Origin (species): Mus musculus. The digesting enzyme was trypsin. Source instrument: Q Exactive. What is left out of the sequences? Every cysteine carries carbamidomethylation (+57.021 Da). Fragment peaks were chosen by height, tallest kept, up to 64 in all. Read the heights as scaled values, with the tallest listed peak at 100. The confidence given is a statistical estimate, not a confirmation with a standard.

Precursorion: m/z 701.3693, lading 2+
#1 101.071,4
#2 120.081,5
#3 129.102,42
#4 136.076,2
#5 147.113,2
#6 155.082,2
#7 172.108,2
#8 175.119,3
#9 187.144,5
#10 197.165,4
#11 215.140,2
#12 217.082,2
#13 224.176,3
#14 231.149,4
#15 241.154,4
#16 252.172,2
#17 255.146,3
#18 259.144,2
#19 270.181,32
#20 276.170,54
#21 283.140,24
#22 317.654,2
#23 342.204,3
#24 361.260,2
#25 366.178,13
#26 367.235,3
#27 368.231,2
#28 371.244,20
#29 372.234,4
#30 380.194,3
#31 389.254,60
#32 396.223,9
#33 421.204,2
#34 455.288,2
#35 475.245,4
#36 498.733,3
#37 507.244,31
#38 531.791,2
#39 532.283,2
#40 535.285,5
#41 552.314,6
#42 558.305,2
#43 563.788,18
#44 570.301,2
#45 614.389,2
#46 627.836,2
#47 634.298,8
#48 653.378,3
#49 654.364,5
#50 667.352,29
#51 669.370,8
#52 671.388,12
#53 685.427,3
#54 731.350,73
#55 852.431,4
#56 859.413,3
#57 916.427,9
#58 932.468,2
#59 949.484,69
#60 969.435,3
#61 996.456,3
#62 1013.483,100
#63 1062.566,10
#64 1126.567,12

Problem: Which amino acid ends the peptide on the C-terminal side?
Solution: R, that is, arginine.

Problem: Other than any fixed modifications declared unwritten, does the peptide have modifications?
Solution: Yes: oxidation on M11.

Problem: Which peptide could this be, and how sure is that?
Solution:
1. FKLPGQPPASM[Oxidation]GR [0.99]

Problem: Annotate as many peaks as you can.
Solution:
m/z 1013.48: y_10+
m/z 731.35: y_7+
m/z 949.48: y_10-CH4SO+
m/z 389.25: b_3+
m/z 276.17: b_2+
m/z 507.24: y_10++
m/z 667.35: y_7-CH4SO+
m/z 283.14: PGQ internal
m/z 371.24: b_3-H2O+
m/z 563.79: y_11++
m/z 366.18: y_7++
m/z 671.39: b_6+
m/z 1126.57: y_11+
m/z 1062.57: y_11-CH4SO+
m/z 396.22: LPGQ internal
m/z 916.43: y_9+
m/z 634.30: y_6+
m/z 669.37: prec-CH4SO++
m/z 120.08: imm F
m/z 654.36: b_6-NH3+
m/z 852.43: y_9-CH4SO+
m/z 475.25: y_10-CH4SO++
m/z 101.07: imm Q
m/z 653.38: b_6-H2O+
m/z 996.46: y_10-NH3+
m/z 498.73: y_10-NH3++
m/z 175.12: y_1+
m/z 380.19: PGQP internal
m/z 859.41: y_8+
m/z 531.79: y_11-CH4SO++
m/z 570.30: y_6-CH4SO+
m/z 627.84: y_12++
m/z 361.26: a_3+
m/z 155.08: PG internal
m/z 421.20: y_8-H2O++
m/z 317.65: y_6++
m/z 259.14: b_2-NH3+

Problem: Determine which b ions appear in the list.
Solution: b2, b3 and b6.

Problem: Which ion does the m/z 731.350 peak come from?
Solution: The peak at m/z 731.350 comes from y_7+, that is, the last 7 residues (PPASMGR), charge 1+.